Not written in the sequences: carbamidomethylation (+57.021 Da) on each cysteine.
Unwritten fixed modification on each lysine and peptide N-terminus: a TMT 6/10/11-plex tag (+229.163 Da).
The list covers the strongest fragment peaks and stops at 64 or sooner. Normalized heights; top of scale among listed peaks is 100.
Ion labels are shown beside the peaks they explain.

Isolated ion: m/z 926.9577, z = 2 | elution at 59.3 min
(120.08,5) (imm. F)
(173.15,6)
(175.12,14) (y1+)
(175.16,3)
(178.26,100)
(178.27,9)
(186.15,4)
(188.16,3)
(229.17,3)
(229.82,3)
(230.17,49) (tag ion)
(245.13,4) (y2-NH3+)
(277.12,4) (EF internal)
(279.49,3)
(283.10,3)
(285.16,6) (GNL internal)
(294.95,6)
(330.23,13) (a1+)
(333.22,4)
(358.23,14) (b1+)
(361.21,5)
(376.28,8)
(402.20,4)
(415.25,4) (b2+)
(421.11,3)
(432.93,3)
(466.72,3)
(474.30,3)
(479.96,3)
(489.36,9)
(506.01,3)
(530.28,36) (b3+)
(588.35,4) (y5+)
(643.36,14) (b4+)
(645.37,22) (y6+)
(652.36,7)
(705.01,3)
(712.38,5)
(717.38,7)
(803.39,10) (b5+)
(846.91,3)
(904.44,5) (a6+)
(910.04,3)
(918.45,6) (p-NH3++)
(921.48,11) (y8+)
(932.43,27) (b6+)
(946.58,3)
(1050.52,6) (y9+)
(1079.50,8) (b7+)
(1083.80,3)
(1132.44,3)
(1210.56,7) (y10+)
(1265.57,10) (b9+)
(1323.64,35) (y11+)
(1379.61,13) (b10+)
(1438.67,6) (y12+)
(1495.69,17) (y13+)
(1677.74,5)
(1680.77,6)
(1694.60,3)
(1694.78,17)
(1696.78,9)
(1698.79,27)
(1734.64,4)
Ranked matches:
1. QGDLCEFEGNLVSR (confidence 0.99)
PTMs: only the fixed ones
Formula: C75[13C]4H126N21[15N]O27S
Calculated monoisotopic mass: 1851.8988 Da
Intensity explained: 54%
Backbone bonds with an ion: 11 of 13
Taxon: Cricetulus griseus
Neutral mass: 1851.901 Da

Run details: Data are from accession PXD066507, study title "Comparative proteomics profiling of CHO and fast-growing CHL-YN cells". Derived from Cricetulus griseus. Sample conditions: tmt channels: CHO-K1-IgG cells, CHL-YN-IgG cells, lung tissue (triplicates); fraction: 23. Digestion enzyme: trypsin. Which instrument and fragmentation? Orbitrap Fusion Lumos and HCD.